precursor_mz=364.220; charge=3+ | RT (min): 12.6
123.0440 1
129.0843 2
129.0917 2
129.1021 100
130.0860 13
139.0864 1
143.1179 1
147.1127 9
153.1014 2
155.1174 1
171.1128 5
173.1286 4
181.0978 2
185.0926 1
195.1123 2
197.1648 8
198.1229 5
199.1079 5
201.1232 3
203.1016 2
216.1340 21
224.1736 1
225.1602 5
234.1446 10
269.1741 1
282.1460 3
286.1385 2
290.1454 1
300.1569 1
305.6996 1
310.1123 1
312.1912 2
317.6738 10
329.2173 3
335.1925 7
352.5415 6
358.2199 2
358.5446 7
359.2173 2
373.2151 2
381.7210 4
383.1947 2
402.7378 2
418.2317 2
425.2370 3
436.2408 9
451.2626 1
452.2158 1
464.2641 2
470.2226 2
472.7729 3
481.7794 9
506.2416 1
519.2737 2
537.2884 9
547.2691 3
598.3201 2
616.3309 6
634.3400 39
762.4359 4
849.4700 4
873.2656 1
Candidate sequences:
* KLSKPTTTSK 99%
Modified residues: none
Calculated monoisotopic mass: 1089.6394 Da
Share of listed intensity explained: 85%
Source protein: Chaperonin GroEL (groEL, Q1LQS4)
Location: 133-142
Observed mass: 1089.638 Da
Residues whose order the peaks leave open: none
Peak assignments:
129.1021 → y1-H2O
634.3400 → y6
216.1340 → y2-H2O
130.0860 → y1-NH3
234.1446 → y2
317.6738 → y6++
537.2884 → y5
436.2408 → y4
481.7794 → y9++
147.1127 → y1
358.5446 → parent-NH3+++
335.1925 → y3
616.3309 → y6-H2O
171.1128 → PT-CO internal
199.1079 → PT internal
225.1602 → b2-NH3
381.7210 → y7++
849.4700 → y8
173.1286 → LS-CO internal
762.4359 → y7
425.2370 → y8++
329.2173 → b3
472.7729 → b9++
282.1460 → PTT-H2O internal
201.1232 → LS internal
519.2737 → y5-H2O
418.2317 → y4-H2O
464.2641 → b9-NH3++
181.0978 → PT-H2O internal
312.1912 → b3-NH3
203.1016 → TT internal
358.2199 → parent-H2O+++
300.1569 → PTT internal
185.0926 → TT-H2O internal
224.1736 → b2-H2O
269.1741 → b5-NH3++

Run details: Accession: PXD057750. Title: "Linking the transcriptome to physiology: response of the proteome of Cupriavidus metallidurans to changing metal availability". The sample comes from Cupriavidus metallidurans CH34. Conditions of this sample: medium: Tris-buffered mineral salt medium with sodium gluconate. For digestion, trypsin was used. Data were collected with HCD fragmentation on Orbitrap Exploris 480.